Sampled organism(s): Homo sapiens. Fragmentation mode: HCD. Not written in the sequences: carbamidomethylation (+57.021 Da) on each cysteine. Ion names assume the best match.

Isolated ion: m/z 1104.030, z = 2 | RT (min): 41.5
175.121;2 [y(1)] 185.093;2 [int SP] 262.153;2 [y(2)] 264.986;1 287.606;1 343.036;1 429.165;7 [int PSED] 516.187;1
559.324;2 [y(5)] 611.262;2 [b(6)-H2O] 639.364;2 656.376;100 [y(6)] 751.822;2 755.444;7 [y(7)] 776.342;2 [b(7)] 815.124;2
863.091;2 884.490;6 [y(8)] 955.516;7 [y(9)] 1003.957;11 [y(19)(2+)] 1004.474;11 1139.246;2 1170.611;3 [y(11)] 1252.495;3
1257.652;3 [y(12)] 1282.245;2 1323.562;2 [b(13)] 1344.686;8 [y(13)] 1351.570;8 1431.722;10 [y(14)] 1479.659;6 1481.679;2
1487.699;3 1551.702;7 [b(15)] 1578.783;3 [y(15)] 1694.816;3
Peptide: ISPSEDFSSSSQAEVPPSLSR
Est. probability: 0.99
Elemental formula: C93H147N25O37; Bond coverage: 13 of 20; Neutral mass: 2206.045 Da; Order not shown by the fragments: I1-S2, P3-D6, S11-Q12, P17-L19